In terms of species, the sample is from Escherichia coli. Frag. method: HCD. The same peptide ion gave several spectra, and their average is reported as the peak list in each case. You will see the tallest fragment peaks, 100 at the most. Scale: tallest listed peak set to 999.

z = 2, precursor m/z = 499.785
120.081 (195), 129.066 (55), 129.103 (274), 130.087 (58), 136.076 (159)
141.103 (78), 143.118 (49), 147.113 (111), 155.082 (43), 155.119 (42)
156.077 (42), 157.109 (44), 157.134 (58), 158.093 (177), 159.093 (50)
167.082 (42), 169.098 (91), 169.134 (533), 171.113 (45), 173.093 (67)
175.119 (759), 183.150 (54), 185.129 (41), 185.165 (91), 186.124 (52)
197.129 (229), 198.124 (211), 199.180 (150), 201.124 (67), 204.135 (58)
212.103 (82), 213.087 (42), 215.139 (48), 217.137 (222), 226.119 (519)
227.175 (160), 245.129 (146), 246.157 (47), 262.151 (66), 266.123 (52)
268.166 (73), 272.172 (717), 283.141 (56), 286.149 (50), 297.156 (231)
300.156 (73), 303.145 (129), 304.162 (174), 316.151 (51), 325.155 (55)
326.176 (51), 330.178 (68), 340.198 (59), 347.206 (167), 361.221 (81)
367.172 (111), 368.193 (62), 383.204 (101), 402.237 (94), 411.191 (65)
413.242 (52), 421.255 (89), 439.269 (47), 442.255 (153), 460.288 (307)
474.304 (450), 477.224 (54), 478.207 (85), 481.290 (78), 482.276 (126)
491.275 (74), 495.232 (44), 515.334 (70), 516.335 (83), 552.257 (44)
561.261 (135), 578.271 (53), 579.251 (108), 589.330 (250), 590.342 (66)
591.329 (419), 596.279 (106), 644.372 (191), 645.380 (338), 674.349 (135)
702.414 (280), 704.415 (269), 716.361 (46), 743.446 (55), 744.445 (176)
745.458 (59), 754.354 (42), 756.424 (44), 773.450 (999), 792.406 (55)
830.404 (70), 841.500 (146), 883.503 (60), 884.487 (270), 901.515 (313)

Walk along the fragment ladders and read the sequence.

The neutral mass is 997.555 Da for the 2+ precursor at m/z 499.785.

We read the y series from the C-terminus, starting from water plus a proton (19.018):
y1 175.119: +156.101 = R
y2 262.151: +87.032 = S
y3 361.221: +99.070 = V
y4 474.304: +113.083 = L/I
y5 589.330: +115.026 = D
y6 702.414: +113.084 = L/I
y7 773.450: +71.036 = A
y8 901.515: +128.065 = Q
From the last y ion up to MH+: 97.05 = P

b ladder, starting at 1.007 for a proton, read from the N-terminus:
b2 226.119: +225.112 = a gap that fits P + Q (order open)
b3 297.156: +71.037 = A

The peptide PQALDLVSR is the match, with a theoretical mass of 997.556 Da. Caveat: nothing in these steps tells L from I.

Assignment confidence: 99%
Identified fragments:
- y1, 175.119
- y2, 262.151
- y3, 361.221
- y4, 474.304
- y5, 589.330
- y6, 702.414
- y7, 773.450
- y8, 901.515
- b2, 226.119
- b3, 297.156
- y1-H2O, 157.109
- y1-NH3, 158.093
- y7-NH3, 756.424
- y8-H2O, 883.503
- y8-NH3, 884.487
- y8-H2O++, 442.255
- a2, 198.124
- precursor-NH3++, 491.275
- int. ALD, 300.156
- int. ALDL, 413.242
- y1-NH3 M+1, 159.093
- y5 M+1, 590.342